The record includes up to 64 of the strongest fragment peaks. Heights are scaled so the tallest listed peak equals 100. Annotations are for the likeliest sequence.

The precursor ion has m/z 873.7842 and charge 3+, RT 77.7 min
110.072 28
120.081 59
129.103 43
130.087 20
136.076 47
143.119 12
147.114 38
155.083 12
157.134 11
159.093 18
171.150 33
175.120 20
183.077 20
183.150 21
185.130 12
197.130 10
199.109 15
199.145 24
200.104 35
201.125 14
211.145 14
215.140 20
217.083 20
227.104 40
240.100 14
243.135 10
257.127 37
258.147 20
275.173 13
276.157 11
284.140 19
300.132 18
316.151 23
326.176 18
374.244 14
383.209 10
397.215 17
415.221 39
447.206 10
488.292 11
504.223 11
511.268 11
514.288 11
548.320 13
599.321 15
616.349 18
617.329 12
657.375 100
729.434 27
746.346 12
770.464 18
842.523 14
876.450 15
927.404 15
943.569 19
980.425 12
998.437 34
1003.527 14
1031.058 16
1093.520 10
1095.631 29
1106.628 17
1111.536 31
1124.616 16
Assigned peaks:
y1-H2O 129.103
y1-NH3 130.087
a2 143.119
y1 147.114
immonium W 159.093
y2-NH3 258.147
y2 275.173
internal PEV 326.176
y3 374.244
internal PWV 383.209
internal TEAL 415.221
internal PWVQ 511.268
y9++ 548.320
y5 657.375
y6 770.464
b9 927.404
b10-H2O 980.425
b10 998.437
b11-H2O 1093.520
y9 1095.631
b11 1111.536
Likeliest peptide: IGPDQDATEALLANDPEVLPWVQK
P(correct): 0.90
Precursor mass error: +3.0 ppm; Share of listed intensity explained: 38%; Bond coverage: 9 of 23; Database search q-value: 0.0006; Termini: one end was not made by the enzyme

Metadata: The enzyme used for digestion was trypsin. Fragmentation method: HCD.